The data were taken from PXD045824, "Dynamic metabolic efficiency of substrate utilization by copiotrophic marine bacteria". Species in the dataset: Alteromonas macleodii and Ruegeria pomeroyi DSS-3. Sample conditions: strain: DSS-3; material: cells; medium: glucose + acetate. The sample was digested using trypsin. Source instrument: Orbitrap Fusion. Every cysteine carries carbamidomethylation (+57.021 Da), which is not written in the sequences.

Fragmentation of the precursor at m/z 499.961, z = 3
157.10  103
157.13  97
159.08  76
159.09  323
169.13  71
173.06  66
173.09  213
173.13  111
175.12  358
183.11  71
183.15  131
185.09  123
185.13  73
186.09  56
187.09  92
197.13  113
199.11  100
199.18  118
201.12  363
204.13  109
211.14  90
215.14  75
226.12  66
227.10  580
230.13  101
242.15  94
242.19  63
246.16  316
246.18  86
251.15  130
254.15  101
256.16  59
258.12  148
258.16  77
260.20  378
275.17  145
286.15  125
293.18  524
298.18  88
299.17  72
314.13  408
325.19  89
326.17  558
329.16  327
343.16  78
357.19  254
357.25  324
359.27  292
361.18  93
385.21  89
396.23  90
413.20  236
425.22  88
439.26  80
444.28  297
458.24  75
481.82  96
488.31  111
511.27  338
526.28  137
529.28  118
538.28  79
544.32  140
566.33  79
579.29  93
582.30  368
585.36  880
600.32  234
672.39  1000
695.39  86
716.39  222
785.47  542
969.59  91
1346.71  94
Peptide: ATVWAALLSPEVLK
Conf.: very high
Modified residues: none; Formula: C71H116N16O19; Calculated monoisotopic mass: 1496.8603 Da; Matched intensity: 69%; Bonds covered: 10 of 13; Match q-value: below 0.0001; Observed mass: 1496.861 Da
Identified fragments: 672.39 [y6], 585.36 [y5], 227.10 [int PE], 326.17 [int PEV], 785.47 [y7], 293.18 [y5++], 314.13 [int SPE], 260.20 [y2], 582.30 [b6-H2O], 201.12 [int TV], 511.27 [b5-H2O], 329.16 [int WAA], 159.09 [imm(W)], 359.27 [y3], 357.19 [int VWA], 413.20 [int SPEV], 600.32 [b6], 173.09 [b2], 258.12 [int WA], 286.15 [int VW], 185.09 [int SP], 529.28 [b5], 173.13 [int TV-CO], 488.31 [y4], 157.10 [int SP-CO], 230.13 [int WA-CO], 254.15 [b3-H2O], 199.11 [int PE-CO], 157.13 [int AL-CO], 969.59 [y9], 298.18 [int LSP], 695.39 [b7-H2O], 439.26 [int PEVL], 258.16 [int VW-CO], 458.24 [b4], 185.13 [int AL], 183.11 [int TV-H2O], 242.19 [y2-H2O], 256.16 [int AAL]